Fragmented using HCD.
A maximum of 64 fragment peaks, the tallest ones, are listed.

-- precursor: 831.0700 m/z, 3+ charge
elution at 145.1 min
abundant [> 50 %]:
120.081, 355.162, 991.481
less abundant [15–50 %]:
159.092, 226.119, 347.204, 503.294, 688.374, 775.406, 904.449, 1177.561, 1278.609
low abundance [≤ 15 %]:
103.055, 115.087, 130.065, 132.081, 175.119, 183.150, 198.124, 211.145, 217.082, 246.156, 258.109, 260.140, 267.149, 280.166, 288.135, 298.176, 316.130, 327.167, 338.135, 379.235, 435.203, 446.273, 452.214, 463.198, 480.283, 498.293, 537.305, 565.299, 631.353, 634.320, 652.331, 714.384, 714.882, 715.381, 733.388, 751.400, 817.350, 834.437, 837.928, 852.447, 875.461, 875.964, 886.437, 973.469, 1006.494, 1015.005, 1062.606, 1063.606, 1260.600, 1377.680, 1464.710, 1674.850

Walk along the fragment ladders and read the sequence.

The precursor's neutral mass is 2490.188 Da, given m/z 831.0700 and charge 3+.

With water plus a proton (19.018) as the starting point, the y ladder from the C-terminus reads:
y1 175.119: +156.101 = R
y2 246.156: +71.037 = A
y3 347.204: +101.048 = T
y4 446.273: +99.069 = V
y5 503.294: +57.021 = G
y6 631.353: +128.059 = Q
y7 688.374: +57.021 = G
y8 775.406: +87.032 = S
y9 904.449: +129.043 = E
y10 991.481: +87.032 = S
y11 1177.561: +186.080 = W
y12 1278.609: +101.048 = T
y13 1377.680: +99.071 = V
y14 1464.710: +87.030 = S
y16 1674.850: +210.140 = a gap that may be L/I + P (this step gives no order)
Last y ion to whole peptide (MH+): 816.35 = an open gap

From a start of one proton (1.007), the b ions read from the N-terminal end:
b? 316.130: +315.123 = a gap that may be E + W (this step gives no order)
b? 463.198: +147.068 = F
b? 817.350: +354.152 = an open gap

These singly charged ions give only part of the sequence: {315.123}F{354.152}{210.140}SVTWSESGQGVTAR.

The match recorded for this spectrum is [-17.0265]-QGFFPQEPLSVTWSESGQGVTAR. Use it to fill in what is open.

- [-17.0265]-QGF: calculated 315.122, observed 315.123
- PQE: calculated 354.154, observed 354.152
- PL: calculated 210.137, observed 210.140
Whole peptide: calculated 2490.182 Da, measured 2490.188.

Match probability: 0.99
Peaks accounted for: 175.119 [y1], 246.156 [y2], 347.204 [y3], 446.273 [y4], 503.294 [y5], 631.353 [y6], 688.374 [y7], 775.406 [y8], 904.449 [y9], 991.481 [y10], 1177.561 [y11], 1278.609 [y12], 1377.680 [y13], 1464.710 [y14], 1674.850 [y16], 837.928 [y16²⁺], 1015.005 [y19²⁺], 316.130 [b3], 463.198 [b4], 817.350 [b7], 886.437 [y9-H2O], 973.469 [y10-H2O], 1260.600 [y12-H2O], 1006.494 [y19-NH3²⁺], 288.135 [a3], 435.203 [a4], 183.150 [PL-CO internal], 198.124 [PQ-CO internal], 211.145 [PL internal], 217.082 [SE internal], 226.119 [PQ internal], 258.109 [QE internal], 280.166 [PLS-H2O internal], 298.176 [PLS internal], 355.162 [PQE internal], 452.214 [PQEP internal], 498.293 [PLSVT internal], 565.299 [PQEPL internal], 652.331 [PQEPLS internal], 120.081 [F immonium], 159.092 [W immonium]